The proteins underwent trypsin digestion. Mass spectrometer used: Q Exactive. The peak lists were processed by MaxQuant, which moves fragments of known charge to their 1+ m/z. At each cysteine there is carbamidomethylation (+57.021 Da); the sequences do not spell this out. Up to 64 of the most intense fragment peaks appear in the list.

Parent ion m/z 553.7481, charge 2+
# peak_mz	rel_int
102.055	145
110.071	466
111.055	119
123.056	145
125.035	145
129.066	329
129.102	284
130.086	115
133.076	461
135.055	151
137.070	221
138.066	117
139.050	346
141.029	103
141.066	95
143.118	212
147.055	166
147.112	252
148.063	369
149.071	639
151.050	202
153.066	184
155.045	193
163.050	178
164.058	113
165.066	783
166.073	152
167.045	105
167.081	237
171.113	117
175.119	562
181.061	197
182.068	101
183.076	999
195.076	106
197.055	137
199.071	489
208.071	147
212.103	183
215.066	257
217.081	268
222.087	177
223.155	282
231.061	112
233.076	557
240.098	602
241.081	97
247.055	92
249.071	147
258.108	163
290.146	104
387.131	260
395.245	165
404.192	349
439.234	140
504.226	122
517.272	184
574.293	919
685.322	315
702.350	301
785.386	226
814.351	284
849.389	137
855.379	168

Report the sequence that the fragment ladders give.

The precursor appears at m/z 553.7481 with charge 2+; its neutral mass is 1105.482 Da.

From a start of water plus a proton (19.018), the y ions read from the C-terminal end:
y1 175.119: +156.101 = R
y2 290.146: +115.027 = D
y3 404.192: +114.046 = N
y4 517.272: +113.080 = L/I
y5 574.293: +57.021 = G
y6 702.350: +128.057 = Q
y7 849.389: +147.039 = M(+15.99)
Subtract the last y ion from the whole peptide (MH+): 257.10 = a gap that could be A + W, or C(+57.02) + P, or E + Q

The steps fix [257.10]M(ox)QGLNDR, where a mass stands for residues that they leave open. Any L could be I.

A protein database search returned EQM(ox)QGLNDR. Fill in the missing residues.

The gap of 257.10 is EQ, calculated 257.101.
Calculated mass 1105.482 Da; observed 1105.482 Da.

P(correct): 0.99
Identified fragments: 102.055 a1, 175.119 y1, 240.098 b2-H2O, 241.081 b2-NH3, 258.108 b2, 290.146 y2, 387.131 b3-H2O, 404.192 y3, 517.272 y4, 574.293 y5, 685.322 y6-NH3, 702.350 y6, 785.386 y7-CH4SO, 849.389 y7